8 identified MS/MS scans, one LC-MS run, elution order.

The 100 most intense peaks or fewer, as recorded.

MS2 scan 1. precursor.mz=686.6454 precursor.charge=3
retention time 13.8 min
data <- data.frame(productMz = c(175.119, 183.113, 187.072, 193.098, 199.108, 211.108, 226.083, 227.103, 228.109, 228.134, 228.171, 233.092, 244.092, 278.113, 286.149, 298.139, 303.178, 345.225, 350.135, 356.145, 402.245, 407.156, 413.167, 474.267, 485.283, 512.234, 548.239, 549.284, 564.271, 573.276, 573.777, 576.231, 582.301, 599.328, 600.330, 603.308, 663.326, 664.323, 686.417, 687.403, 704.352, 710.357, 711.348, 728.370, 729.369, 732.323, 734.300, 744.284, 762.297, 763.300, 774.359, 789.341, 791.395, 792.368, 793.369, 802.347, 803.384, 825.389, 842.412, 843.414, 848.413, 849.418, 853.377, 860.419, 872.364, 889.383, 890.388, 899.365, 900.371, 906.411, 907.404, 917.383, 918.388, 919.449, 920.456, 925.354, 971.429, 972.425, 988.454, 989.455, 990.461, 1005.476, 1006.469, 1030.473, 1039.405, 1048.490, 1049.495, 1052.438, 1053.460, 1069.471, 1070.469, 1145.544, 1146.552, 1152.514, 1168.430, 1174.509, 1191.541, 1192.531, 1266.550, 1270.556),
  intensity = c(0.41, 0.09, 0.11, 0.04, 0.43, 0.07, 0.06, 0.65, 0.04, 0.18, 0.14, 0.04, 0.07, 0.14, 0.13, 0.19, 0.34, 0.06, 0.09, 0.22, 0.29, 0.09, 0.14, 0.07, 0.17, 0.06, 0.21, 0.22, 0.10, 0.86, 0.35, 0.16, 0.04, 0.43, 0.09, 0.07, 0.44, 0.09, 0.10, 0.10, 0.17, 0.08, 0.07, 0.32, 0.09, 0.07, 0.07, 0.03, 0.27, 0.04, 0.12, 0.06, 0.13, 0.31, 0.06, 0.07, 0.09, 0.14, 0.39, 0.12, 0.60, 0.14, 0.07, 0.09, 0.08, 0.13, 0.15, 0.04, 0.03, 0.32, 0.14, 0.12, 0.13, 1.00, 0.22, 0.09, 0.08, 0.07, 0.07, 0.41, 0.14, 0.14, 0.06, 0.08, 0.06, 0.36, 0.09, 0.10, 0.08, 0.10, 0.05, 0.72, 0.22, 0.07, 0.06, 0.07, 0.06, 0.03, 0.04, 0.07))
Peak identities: 175.12 = y1; 228.17 = b2; 278.11 = internal GYG; 286.15 = y2-NH3; 303.18 = y2; 350.14 = internal EGY; 356.15 = internal PEE; 402.25 = y3; 407.16 = internal EYN; 413.17 = internal PEEG; 485.28 = y4-CH4SO; 549.28 = y4; 576.23 = internal PEEGY; 599.33 = y5-CH4SO; 600.33 = y5-CH4SO isotope; 663.33 = y5; 664.32 = y5 isotope; 728.37 = y6-CH4SO; 729.37 = y6-CH4SO isotope; 774.36 = y6-H2O; 792.37 = y6; 793.37 = y6 isotope; 803.38 = b7; 842.41 = b8-H2O; 843.41 = b8-H2O isotope; 860.42 = b8; 889.38 = y7-NH3; 890.39 = y7-NH3 isotope; 906.41 = y7; 989.46 = b9; 990.46 = b9 isotope; 1005.48 = y8-CH4SO; 1052.44 = y8-NH3; 1069.47 = y8; 1070.47 = y8 isotope; 1152.51 = b10; 1191.54 = y10-CH4SO; 1266.55 = b11
Sequence: VKPEEGYGEYNENM[Oxidation]VQR (near certain)
Theoretical neutral mass: 2056.9160 Da
Matched intensity: 41%

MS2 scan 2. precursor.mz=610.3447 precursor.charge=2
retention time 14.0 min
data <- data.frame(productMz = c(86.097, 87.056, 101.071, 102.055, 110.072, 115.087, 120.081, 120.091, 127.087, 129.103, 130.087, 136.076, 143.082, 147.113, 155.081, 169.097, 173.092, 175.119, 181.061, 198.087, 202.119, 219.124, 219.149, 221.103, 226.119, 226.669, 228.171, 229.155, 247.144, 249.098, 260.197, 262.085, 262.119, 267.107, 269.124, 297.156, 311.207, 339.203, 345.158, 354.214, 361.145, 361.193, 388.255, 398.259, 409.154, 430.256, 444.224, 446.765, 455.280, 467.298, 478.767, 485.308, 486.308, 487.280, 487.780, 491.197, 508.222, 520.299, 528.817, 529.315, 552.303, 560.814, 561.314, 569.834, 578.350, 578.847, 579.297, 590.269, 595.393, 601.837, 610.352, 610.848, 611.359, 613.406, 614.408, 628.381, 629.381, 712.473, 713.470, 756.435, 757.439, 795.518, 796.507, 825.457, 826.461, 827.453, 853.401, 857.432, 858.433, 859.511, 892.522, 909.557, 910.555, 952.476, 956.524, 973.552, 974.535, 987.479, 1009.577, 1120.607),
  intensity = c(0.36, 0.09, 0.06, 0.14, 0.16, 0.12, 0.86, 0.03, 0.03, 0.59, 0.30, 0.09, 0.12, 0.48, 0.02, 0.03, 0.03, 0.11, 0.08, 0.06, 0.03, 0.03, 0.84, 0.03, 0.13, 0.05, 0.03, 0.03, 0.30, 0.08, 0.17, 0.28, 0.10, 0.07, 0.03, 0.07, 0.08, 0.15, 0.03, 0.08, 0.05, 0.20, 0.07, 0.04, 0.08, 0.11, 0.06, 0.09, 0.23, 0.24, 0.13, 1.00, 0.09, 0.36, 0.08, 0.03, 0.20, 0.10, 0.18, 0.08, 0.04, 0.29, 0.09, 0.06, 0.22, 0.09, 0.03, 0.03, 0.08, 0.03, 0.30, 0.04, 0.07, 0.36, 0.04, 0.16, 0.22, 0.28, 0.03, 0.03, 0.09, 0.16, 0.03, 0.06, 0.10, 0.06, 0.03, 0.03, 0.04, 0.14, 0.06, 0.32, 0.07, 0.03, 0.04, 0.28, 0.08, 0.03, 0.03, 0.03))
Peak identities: 86.10 = L/I immonium; 87.06 = N immonium; 120.08 = F immonium; 127.09 = internal PG-CO; 129.10 = y1-H2O; 130.09 = y1-NH3; 147.11 = y1; 155.08 = internal PG; 219.15 = a2; 226.12 = internal PGA; 228.17 = internal VK; 247.14 = b2; 260.20 = y2; 262.09 = internal NM[Oxidation]; 262.12 = internal FN; 339.20 = internal PGAL; 354.21 = internal KPGA; 388.26 = y4; 398.26 = y8-CH4SO++; 409.15 = internal FNM[Oxidation]; 430.26 = y8++; 444.22 = b4-CH4SO; 455.28 = y9-CH4SO++; 478.77 = y9-NH3++; 485.31 = y5; 486.31 = y5 isotope; 487.28 = y9++; 487.78 = y9++ isotope; 491.20 = b4-NH3; 508.22 = b4; 528.82 = y10-CH4SO++; 529.32 = y10-CH4SO++ isotope; 552.30 = y10-NH3++; 560.81 = y10++; 561.31 = y10++ isotope; 578.35 = parent-CH4SO++; 578.85 = parent-CH4SO++ isotope; 590.27 = b5-NH3; 601.84 = parent-NH3++; 610.35 = parent++; 613.41 = y6; 614.41 = y6 isotope; 712.47 = y7; 713.47 = y7 isotope; 859.51 = y8; 909.56 = y9-CH4SO; 910.56 = y9-CH4SO isotope; 956.52 = y9-NH3; 973.55 = y9; 1009.58 = b10-CH4SO
Sequence: VFNM[Oxidation]VKPGALK (near certain)
Theoretical neutral mass: 1218.6795 Da
Matched intensity: 73%

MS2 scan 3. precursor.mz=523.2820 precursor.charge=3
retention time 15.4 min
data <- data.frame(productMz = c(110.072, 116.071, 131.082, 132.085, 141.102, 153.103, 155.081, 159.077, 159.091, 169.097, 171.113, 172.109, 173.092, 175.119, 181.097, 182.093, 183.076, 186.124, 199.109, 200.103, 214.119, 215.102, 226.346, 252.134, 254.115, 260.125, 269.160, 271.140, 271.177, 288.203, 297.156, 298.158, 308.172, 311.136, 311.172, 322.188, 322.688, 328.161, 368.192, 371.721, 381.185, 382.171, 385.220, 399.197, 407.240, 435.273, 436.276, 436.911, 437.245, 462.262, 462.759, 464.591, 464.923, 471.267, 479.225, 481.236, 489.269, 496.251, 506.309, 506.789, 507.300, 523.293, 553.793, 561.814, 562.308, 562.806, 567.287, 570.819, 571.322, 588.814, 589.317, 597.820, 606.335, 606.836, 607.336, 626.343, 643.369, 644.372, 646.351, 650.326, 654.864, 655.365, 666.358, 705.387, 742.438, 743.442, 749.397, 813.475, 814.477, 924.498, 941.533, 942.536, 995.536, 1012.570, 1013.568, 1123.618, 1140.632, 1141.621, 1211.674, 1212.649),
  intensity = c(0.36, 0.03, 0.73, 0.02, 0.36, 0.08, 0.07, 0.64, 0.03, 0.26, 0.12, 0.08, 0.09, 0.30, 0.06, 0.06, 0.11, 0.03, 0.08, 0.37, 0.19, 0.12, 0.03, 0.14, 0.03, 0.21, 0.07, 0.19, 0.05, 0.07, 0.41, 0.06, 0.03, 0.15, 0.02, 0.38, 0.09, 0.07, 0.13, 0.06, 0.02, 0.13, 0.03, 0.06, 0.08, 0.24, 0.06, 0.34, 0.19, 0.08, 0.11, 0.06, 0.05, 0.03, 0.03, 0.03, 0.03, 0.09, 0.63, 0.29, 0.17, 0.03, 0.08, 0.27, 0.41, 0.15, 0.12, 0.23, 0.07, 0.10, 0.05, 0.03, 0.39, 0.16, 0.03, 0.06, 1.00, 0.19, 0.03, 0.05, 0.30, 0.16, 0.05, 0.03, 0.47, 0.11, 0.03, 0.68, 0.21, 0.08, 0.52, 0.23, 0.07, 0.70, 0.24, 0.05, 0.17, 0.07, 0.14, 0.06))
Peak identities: 110.07 = H immonium; 131.08 = a2; 132.09 = a2 isotope; 141.10 = internal PA-CO; 155.08 = internal AT-H2O; 159.08 = b2; 169.10 = internal PA; 171.11 = internal AV; 172.11 = internal AQ-CO; 173.09 = internal AT; 175.12 = y1; 181.10 = internal TP-H2O; 199.11 = internal TP; 200.10 = internal AQ; 260.13 = b3; 271.14 = internal AQA; 271.18 = y2-NH3; 288.20 = y2; 297.16 = internal PAQ; 298.16 = internal PAQ isotope; 308.17 = internal AVH; 322.19 = y5++; 322.69 = y5++ isotope; 328.16 = internal QAQ; 368.19 = internal PAQA; 371.72 = y6++; 399.20 = internal AQAQ; 407.24 = y7++; 435.27 = y3; 436.28 = y3 isotope; 436.91 = y12+++; 437.25 = y12+++ isotope; 462.76 = y8-NH3++; 471.27 = y8++; 496.25 = internal PAQAQ; 506.31 = y4; 506.79 = y9++; 562.31 = y10-NH3++; 562.81 = y10-NH3++ isotope; 567.29 = b12++; 570.82 = y10++; 571.32 = y10++ isotope; 597.82 = y11-NH3++; 606.34 = y11++; 606.84 = y11++ isotope; 607.34 = y11++ 2nd isotope; 626.34 = y5-NH3; 643.37 = y5; 644.37 = y5 isotope; 646.35 = y12-NH3++; 654.86 = y12++; 655.37 = y12++ isotope; 705.39 = y13++; 742.44 = y6; 743.44 = y6 isotope; 813.48 = y7; 814.48 = y7 isotope; 924.50 = y8-NH3; 941.53 = y8; 942.54 = y8 isotope; 995.54 = y9-NH3; 1012.57 = y9; 1013.57 = y9 isotope; 1140.63 = y10; 1211.67 = y11
Sequence: SATPAQAQAVHAFIR (near certain)
Theoretical neutral mass: 1566.8267 Da
Matched intensity: 85%

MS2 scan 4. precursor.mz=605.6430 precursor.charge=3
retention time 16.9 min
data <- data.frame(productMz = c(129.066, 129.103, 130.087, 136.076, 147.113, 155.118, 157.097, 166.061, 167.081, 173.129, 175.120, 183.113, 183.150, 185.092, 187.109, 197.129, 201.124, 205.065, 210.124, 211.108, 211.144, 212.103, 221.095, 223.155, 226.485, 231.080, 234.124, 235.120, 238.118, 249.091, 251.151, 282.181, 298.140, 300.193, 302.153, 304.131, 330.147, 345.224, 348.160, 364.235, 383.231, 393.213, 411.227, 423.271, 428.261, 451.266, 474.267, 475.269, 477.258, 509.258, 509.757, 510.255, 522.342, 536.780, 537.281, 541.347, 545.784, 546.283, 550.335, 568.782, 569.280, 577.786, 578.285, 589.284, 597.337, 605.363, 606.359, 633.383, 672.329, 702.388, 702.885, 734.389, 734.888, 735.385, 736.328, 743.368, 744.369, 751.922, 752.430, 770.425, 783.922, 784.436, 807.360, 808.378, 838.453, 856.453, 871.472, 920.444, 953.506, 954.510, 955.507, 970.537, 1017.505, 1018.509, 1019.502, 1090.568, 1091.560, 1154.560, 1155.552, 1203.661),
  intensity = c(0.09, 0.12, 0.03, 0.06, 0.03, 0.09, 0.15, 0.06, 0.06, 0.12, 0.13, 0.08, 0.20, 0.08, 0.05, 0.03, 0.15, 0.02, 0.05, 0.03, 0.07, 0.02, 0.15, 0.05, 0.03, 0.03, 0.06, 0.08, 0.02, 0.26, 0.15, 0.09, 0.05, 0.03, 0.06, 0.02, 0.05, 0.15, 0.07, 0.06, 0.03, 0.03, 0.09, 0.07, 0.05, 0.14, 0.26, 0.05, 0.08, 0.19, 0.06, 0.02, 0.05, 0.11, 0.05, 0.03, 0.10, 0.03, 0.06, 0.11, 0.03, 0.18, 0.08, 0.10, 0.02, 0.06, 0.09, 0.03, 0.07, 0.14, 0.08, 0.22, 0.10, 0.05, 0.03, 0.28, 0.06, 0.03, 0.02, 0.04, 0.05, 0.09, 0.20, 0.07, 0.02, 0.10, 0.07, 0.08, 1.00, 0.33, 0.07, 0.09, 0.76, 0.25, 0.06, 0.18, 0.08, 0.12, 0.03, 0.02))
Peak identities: 175.12 = y1; 185.09 = b2-CH4SO; 221.10 = a2; 231.08 = b2-H2O; 249.09 = b2; 282.18 = internal PIA; 300.19 = internal VSL; 330.15 = b3-H2O; 345.22 = y3; 348.16 = b3; 364.24 = internal LIH; 451.27 = internal SLIH; 474.27 = y4; 475.27 = y4 isotope; 477.26 = y9-CH4SO++; 509.26 = y9++; 509.76 = y9++ isotope; 510.26 = y9++ 2nd isotope; 545.78 = y10-CH4SO++; 546.28 = y10-CH4SO++ isotope; 568.78 = y10-H2O++; 569.28 = y10-H2O++ isotope; 577.79 = y10++; 578.29 = y10++ isotope; 589.28 = y5; 672.33 = y6-CH4SO; 702.39 = y13-CH4SO++; 702.89 = y13-CH4SO++ isotope; 734.39 = y13++; 734.89 = y13++ isotope; 735.39 = y13++ 2nd isotope; 736.33 = y6; 743.37 = y7-CH4SO; 744.37 = y7-CH4SO isotope; 751.92 = y14-CH4SO++; 752.43 = y14-CH4SO++ isotope; 783.92 = y14++; 807.36 = y7; 856.45 = y8-CH4SO; 920.44 = y8; 953.51 = y9-CH4SO; 954.51 = y9-CH4SO isotope; 955.51 = y9-CH4SO 2nd isotope; 1017.51 = y9; 1018.51 = y9 isotope; 1090.57 = y10-CH4SO; 1154.56 = y10
Sequence: M[Oxidation]TVSLIHPIAM[Oxidation]DEGLR (near certain)
Theoretical neutral mass: 1813.9066 Da
Matched intensity: 67%

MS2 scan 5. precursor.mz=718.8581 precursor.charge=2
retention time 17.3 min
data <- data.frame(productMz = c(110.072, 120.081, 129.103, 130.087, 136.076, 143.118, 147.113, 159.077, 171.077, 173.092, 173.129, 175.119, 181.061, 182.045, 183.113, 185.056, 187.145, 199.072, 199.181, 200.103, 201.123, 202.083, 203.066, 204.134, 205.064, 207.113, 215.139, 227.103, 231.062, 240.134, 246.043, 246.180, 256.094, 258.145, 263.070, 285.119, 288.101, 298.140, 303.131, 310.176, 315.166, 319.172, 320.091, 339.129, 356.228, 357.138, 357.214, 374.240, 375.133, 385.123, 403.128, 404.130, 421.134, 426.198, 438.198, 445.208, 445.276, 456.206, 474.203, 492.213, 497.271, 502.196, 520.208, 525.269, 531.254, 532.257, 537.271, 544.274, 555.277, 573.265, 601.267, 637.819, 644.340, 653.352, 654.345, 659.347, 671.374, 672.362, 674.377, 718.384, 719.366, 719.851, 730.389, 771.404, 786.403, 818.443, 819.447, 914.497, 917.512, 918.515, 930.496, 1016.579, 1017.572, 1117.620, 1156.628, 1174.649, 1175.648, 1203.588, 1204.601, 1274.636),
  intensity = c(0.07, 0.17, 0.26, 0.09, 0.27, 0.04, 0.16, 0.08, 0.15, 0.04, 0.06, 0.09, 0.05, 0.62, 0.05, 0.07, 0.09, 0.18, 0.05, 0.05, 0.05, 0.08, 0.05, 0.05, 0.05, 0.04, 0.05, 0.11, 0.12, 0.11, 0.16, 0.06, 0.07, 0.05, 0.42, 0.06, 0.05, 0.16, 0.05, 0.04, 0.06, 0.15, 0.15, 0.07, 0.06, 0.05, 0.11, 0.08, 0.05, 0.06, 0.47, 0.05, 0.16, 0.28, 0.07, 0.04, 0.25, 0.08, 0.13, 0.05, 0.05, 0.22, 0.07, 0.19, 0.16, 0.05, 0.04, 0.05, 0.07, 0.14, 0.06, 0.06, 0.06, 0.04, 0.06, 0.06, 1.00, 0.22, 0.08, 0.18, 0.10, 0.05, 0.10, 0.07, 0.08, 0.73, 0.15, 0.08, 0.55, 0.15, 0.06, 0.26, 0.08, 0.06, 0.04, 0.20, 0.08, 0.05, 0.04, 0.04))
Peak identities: 120.08 = F immonium; 129.10 = y1-H2O; 130.09 = y1-NH3; 147.11 = y1; 159.08 = internal GT; 173.13 = internal TV-CO; 183.11 = internal TV-H2O; 199.07 = b2-CH4SO; 200.10 = internal AQ; 201.12 = internal TV; 205.06 = internal M[Oxidation]G; 227.10 = internal PE; 240.13 = internal GTV-H2O; 246.18 = y2; 256.09 = b3-CH4SO; 258.15 = internal GTV; 263.07 = b2; 298.14 = internal PEA; 320.09 = b3; 356.23 = y3-H2O; 357.14 = b4-CH4SO; 357.21 = y3-NH3; 374.24 = y3; 403.13 = b4-H2O; 404.13 = b4-H2O isotope; 421.13 = b4; 426.20 = internal PEAQ; 445.21 = internal FPEA; 445.28 = y4; 492.21 = a5; 502.20 = b5-H2O; 520.21 = b5; 525.27 = internal PEAQV; 555.28 = b6-CH4SO; 601.27 = b6-H2O; 654.35 = y6-NH3; 671.37 = y6; 818.44 = y7; 819.45 = y7 isotope; 917.51 = y8; 918.52 = y8 isotope; 1016.58 = y9; 1117.62 = y10; 1156.63 = y11-H2O; 1174.65 = y11; 1175.65 = y11 isotope
Sequence: DM[Oxidation]GTVVFPEAQVK (near certain)
Theoretical neutral mass: 1435.7017 Da
Matched intensity: 61%

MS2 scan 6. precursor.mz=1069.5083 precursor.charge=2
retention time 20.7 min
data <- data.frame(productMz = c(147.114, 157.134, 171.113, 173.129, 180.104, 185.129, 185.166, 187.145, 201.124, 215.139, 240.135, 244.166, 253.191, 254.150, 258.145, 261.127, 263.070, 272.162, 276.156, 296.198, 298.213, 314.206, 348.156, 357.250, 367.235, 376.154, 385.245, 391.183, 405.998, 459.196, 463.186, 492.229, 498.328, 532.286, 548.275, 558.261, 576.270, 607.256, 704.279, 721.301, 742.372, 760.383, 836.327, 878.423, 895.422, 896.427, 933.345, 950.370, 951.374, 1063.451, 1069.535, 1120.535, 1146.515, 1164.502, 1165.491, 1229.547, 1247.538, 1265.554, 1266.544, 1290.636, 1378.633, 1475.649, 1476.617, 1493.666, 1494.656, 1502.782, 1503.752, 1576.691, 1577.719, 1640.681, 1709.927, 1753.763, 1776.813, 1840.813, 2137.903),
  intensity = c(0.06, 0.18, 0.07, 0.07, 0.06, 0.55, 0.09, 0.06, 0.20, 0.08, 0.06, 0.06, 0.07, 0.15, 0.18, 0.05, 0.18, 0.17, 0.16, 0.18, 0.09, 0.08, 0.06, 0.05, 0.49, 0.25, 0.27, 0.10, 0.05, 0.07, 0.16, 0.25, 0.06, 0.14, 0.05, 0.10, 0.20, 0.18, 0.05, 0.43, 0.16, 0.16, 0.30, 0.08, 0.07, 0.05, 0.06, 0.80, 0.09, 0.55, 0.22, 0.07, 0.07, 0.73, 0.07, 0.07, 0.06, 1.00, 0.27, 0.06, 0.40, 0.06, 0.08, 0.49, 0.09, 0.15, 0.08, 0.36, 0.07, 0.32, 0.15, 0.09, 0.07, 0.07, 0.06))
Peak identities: 147.11 = y1; 157.13 = a2; 173.13 = internal LS-CO; 185.13 = b2; 187.15 = internal LT-CO; 201.12 = internal LS; 215.14 = internal LT; 254.15 = internal ALS-H2O; 258.15 = y2-H2O; 261.13 = internal LM[Oxidation]; 263.07 = internal M[Oxidation]D; 272.16 = internal ALS; 276.16 = y2; 296.20 = internal LSL-H2O; 298.21 = b3; 314.21 = internal LSL; 348.16 = internal SLM[Oxidation]; 357.25 = a4; 367.24 = b4-H2O; 376.15 = internal LM[Oxidation]D; 385.25 = b4; 391.18 = y3; 463.19 = internal SLM[Oxidation]D; 492.23 = y4; 498.33 = b5; 607.26 = y5; 704.28 = y6-NH3; 721.30 = y6; 742.37 = b7-H2O; 760.38 = b7; 836.33 = y7; 933.35 = y8-NH3; 950.37 = y8; 951.37 = y8 isotope; 1063.45 = y9; 1164.50 = y10; 1247.54 = y11-H2O; 1265.55 = y11; 1378.63 = y12; 1475.65 = y13-H2O; 1476.62 = y13-NH3; 1493.67 = y13; 1576.69 = y14-CH4SO; 1640.68 = y14; 1753.76 = y15; 1776.81 = y16-CH4SO; 1840.81 = y16
Sequence: IALSLM[Oxidation]DLTTLNDNDTDEK (near certain)
Theoretical neutral mass: 2137.0096 Da
Matched intensity: 80%

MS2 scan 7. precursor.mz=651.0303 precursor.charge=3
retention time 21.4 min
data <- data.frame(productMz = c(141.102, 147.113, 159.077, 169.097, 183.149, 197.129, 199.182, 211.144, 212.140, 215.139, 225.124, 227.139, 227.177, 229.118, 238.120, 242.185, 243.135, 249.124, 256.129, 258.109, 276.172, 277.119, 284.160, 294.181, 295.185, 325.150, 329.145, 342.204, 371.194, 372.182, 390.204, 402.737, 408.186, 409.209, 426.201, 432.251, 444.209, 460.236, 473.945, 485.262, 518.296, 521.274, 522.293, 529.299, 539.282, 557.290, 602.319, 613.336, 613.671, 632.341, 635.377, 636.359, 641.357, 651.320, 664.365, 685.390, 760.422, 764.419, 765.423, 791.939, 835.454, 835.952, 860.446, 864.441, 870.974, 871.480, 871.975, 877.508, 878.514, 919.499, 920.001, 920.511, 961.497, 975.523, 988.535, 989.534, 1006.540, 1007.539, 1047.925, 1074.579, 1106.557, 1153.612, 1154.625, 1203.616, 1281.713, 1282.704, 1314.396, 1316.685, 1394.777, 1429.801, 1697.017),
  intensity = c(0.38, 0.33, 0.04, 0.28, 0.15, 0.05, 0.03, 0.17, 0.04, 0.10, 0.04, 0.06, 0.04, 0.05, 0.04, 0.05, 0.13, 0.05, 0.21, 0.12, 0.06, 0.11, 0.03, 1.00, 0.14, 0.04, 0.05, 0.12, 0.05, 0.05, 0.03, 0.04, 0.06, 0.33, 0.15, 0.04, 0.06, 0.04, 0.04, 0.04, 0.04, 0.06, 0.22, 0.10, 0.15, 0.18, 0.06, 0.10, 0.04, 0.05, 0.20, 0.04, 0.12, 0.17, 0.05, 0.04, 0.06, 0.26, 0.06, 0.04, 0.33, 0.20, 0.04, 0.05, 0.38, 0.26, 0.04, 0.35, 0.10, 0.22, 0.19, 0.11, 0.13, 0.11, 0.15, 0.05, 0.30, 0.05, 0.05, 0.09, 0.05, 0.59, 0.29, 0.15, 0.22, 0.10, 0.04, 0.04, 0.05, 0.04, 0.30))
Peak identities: 141.10 = internal PA-CO; 147.11 = y1; 159.08 = internal AS; 169.10 = internal PA; 183.15 = a2; 197.13 = internal TL-H2O; 199.18 = internal LL-CO; 211.14 = b2; 215.14 = internal TL; 225.12 = internal EI-H2O; 227.18 = internal LL; 229.12 = internal LD; 238.12 = internal PAS-H2O; 242.19 = internal LK; 243.14 = internal EI; 249.12 = internal FE-CO; 256.13 = internal PAS; 276.17 = y2-H2O; 277.12 = internal FE; 294.18 = y2; 295.19 = y2 isotope; 342.20 = internal LLD; 390.20 = internal FEI; 409.21 = y3; 444.21 = internal PASST; 485.26 = internal EIEL; 518.30 = internal LKFE; 522.29 = y4; 529.30 = a6; 539.28 = b6-H2O; 557.29 = b6; 613.34 = y16+++; 613.67 = y16+++ isotope; 635.38 = y5; 641.36 = y10++; 764.42 = y6; 765.42 = y6 isotope; 791.94 = y13++; 835.45 = y14++; 835.95 = y14++ isotope; 870.97 = y15++; 871.48 = y15++ isotope; 871.98 = y15++ 2nd isotope; 877.51 = y7; 878.51 = y7 isotope; 919.50 = y16++; 920.00 = y16++ isotope; 920.51 = y16++ 2nd isotope; 988.54 = y8-H2O; 989.53 = y8-H2O isotope; 1006.54 = y8; 1007.54 = y8 isotope; 1074.58 = b10; 1153.61 = y9; 1154.63 = y9 isotope; 1281.71 = y10; 1394.78 = y11; 1429.80 = b13
Sequence: IPASSTLKFEIELLDFK (near certain)
Theoretical neutral mass: 1950.0714 Da
Matched intensity: 80%

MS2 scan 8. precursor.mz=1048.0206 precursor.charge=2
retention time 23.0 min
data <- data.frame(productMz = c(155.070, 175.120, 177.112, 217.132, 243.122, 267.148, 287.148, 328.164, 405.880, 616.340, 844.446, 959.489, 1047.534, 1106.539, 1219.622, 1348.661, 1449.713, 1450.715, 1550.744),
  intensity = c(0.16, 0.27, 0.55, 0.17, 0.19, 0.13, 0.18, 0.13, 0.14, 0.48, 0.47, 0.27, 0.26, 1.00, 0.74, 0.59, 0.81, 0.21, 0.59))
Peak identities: 175.12 = y1; 616.34 = y6; 844.45 = y8; 959.49 = y9; 1106.54 = y10; 1219.62 = y11; 1348.66 = y12; 1449.71 = y13; 1450.72 = y13 isotope; 1550.74 = y14
Sequence: VGSGPFTTELFDEVGAEIAR (very likely)
Theoretical neutral mass: 2094.0269 Da
Matched intensity: 74%

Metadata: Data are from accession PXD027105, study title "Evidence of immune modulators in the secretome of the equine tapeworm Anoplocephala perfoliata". Adult equine tapeworms were maintained in vitro and their secretome was fractionated by size exclusion chromatography into extracellular vesicles (EVs) and EV-depleted excretory-secretory products (ESP). Proteomics profiled whole EVs, trypsin-shaved EV surface proteins and EV-depleted ESP to identify putative immune modulators, searched against a new de novo transcriptome. Conditions of this sample: organism: Anoplocephala perfoliata; material: excretory-secretory products (culture supernatant of adult worms); medium: supplemented DMEM; time: 5 h in vitro maintenance. Proteolytic enzyme: trypsin. The instrument in this experiment was Q Exactive HF.